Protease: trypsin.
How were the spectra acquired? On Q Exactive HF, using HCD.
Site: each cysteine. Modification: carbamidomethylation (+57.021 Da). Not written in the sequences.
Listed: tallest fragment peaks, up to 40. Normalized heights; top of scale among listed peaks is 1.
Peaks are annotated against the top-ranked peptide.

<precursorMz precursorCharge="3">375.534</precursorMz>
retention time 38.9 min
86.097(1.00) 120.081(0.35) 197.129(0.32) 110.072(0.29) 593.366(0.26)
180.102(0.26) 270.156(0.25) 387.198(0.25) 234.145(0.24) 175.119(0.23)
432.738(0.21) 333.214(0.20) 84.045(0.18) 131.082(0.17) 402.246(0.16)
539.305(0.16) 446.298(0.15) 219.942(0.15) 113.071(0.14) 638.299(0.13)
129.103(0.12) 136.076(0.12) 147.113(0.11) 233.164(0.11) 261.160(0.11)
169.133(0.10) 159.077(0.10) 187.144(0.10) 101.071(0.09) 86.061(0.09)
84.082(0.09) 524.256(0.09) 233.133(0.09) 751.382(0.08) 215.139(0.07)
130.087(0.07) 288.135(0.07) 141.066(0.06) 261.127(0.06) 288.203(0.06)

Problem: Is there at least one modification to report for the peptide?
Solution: Yes, it bears oxidation on M2.

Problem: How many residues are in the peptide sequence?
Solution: Residue count: 9.

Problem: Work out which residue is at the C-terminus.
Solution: R = arginine.

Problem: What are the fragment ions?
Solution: y1 175.119, y3 387.198, y4 524.256, y5 638.299, y6 751.382, y7²⁺ 432.738, b2 261.127, b2-CH4SO 197.129, a2 233.133, Imm-L/I 86.097, Imm-H 110.072

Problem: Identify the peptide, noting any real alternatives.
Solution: IM[+15.9949]LLNHPDR, 0.99